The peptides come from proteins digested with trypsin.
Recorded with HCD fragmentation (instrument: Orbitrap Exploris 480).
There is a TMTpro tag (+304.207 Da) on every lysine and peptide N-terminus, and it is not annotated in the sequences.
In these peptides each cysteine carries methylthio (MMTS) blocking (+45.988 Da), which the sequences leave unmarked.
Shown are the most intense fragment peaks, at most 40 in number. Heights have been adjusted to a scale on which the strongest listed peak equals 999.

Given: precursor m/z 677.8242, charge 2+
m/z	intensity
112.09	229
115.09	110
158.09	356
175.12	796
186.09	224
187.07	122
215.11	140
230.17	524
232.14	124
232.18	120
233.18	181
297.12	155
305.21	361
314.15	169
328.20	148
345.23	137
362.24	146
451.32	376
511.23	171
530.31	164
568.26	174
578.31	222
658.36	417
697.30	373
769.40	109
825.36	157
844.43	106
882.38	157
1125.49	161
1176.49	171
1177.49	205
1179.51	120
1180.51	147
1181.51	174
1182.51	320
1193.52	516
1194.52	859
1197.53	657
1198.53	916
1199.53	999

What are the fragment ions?
112.09 [imm. R-17]; 158.09 [y1-17]; 175.12 [y1]; 215.11 [y2-17]; 232.14 [y2]; 305.21 [tag ion]; 314.15 [QGQ internal]; 328.20 [y3-17]; 345.23 [y3]; 362.24 [b1]; 511.23 [b2]; 530.31 [y5]; 568.26 [b3]; 658.36 [y6]; 697.30 [b4]; 769.40 [y7-18]; 825.36 [b5]; 844.43 [y8]; 882.38 [b6]

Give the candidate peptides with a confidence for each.
1) GCGEQGQLGR [confident, 99%]

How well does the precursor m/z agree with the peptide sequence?
Expected m/z 677.8300; deviation -8.5 ppm.

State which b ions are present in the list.
b1, b2, b3, b4, b5 and b6.

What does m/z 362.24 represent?
m/z 362.24 is identified as b1, representing the first residue (G), charge 1+.

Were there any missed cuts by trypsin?
No.